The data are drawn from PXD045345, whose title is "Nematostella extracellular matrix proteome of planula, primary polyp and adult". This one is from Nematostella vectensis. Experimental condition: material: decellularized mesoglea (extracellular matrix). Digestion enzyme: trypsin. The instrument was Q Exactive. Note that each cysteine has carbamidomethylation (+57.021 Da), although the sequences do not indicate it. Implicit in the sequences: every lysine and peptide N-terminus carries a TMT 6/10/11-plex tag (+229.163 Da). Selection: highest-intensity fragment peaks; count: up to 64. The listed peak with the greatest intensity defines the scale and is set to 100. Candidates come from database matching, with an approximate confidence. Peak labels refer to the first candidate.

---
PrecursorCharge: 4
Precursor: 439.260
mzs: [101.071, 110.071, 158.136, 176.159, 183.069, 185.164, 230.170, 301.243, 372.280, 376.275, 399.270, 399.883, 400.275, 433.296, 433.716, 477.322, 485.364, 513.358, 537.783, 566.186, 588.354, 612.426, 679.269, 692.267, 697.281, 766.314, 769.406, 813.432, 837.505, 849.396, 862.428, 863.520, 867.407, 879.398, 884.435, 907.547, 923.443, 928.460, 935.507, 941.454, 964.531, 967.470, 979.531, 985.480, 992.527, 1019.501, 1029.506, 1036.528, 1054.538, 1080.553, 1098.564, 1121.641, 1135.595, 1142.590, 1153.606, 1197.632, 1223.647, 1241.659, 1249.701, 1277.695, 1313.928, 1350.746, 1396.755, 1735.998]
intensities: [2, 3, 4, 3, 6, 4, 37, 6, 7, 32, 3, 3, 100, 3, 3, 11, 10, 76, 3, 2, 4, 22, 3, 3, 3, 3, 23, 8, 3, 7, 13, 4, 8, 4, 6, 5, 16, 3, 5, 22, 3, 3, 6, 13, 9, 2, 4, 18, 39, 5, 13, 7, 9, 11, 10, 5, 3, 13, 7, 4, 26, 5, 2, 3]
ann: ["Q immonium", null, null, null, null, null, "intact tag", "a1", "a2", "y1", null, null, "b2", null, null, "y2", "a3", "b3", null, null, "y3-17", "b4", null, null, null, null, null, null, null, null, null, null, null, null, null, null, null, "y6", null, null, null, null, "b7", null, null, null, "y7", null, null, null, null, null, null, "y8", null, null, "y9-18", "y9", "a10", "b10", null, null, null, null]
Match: VALVLTDGIQTK plus a calcium ion in place of two protons (+37.947 Da), site not determined, probability 90%
Protein's organism: Nematostella vectensis
Observed mass: 1753.011 Da